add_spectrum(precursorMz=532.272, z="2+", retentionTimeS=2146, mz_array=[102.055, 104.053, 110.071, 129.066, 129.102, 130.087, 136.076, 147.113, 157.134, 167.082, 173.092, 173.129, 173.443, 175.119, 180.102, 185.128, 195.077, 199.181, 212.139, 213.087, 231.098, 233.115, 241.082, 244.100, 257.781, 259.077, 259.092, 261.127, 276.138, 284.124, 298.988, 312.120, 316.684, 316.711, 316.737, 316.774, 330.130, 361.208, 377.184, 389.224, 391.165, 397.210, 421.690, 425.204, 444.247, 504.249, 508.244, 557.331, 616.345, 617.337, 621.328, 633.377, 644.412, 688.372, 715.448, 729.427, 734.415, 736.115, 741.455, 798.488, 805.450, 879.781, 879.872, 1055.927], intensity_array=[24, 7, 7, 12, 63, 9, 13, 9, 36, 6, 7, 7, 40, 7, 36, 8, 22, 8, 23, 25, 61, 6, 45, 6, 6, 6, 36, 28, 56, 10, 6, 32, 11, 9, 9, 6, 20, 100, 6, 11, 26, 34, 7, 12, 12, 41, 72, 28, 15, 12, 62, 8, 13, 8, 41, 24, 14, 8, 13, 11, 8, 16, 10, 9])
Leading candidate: EEAIIM(ox)KDV
Confidence in the match: 0.99
Elemental formula: C45H78N10O17S; Intensity explained: 47%; Cleavages seen: 6 of 8; Species: Homo sapiens; Observed mass: 1062.529 Da; Order not fixed by the main ion series: D8-V9
Ions assigned: 102.055 a1, 104.053 imm M, 231.098 a2, 233.115 y2, 241.082 b2-H2O, 259.092 b2, 312.120 b3-H2O, 330.130 b3, 361.208 y3, 389.224 internal IM(ox)K, 391.165 internal M(ox)KD, 425.204 b4-H2O, 444.247 y4-CH4SO, 504.249 internal IM(ox)KD, 508.244 y4, 557.331 y5-CH4SO, 621.328 y5, 734.415 y6, 741.455 y7-CH4SO, 805.450 y7

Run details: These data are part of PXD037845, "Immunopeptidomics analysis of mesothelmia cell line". The sample under study is from Homo sapiens. Peptides analyzed as is, no protease digest. Mass spectrometer used: Orbitrap Fusion.